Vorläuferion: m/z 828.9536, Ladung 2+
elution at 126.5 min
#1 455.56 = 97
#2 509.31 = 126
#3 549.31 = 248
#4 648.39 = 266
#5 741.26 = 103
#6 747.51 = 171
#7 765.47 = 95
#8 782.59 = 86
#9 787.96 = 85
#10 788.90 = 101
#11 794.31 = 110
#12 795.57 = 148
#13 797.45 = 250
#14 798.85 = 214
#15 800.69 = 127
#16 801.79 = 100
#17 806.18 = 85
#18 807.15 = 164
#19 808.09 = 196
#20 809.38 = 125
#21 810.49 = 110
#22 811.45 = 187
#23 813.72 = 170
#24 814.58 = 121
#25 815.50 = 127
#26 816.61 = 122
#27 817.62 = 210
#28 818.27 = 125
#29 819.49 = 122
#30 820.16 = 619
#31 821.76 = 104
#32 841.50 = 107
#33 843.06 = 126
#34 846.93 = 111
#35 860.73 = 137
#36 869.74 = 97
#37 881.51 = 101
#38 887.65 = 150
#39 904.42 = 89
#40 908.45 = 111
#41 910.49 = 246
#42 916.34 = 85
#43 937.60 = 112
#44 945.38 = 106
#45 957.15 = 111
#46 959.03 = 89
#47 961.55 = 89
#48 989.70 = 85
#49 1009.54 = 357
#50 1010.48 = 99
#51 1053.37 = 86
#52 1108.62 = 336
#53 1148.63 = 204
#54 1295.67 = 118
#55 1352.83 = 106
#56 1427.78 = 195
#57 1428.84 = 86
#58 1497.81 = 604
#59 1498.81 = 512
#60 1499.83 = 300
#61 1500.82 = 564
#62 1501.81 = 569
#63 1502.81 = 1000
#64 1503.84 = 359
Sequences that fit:
- [+304.2071]-GFC[+57.0215]QLVVSSSLR: secure, 99%
Modified residues: a TMTpro tag on the N-terminus and carbamidomethylation on C3; Molecular formula: C66[13C]7H122N18[15N]2O21S; Calculated monoisotopic mass: 1655.8990 Da; Precursor mass error: -3.8 ppm; Share of listed intensity explained: 25%; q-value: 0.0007; Source protein: Solute carrier family 12 member 7 (SLC12A7, Q9Y666); Protein's organism: Homo sapiens; Neutral mass: 1655.893 Da; Order not fixed by the main ion series: C3-Q4, S8-R12
Peak annotations: precursor-H2O^2+ at 820.16 | b_6 at 1009.54 | b_7 at 1108.62 | y_6 at 648.39 | b_4 at 797.45 | y_5 at 549.31 | b_5 at 910.49 | y_10 at 1148.63 | y_7 at 747.51 | b_2 at 509.31 | y_11 at 1295.67 | b_6 M+1 at 1010.48

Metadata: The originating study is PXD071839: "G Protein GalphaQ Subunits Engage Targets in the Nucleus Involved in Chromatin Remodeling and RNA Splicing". Origin (species): Homo sapiens. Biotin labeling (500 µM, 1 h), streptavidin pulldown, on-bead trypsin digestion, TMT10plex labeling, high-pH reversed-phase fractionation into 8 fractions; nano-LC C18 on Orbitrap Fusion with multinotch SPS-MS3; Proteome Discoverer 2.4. The digestion used trypsin. Run on Orbitrap Fusion, fragmented with CID. MS2 resolution: low (0.5 m/z tolerance).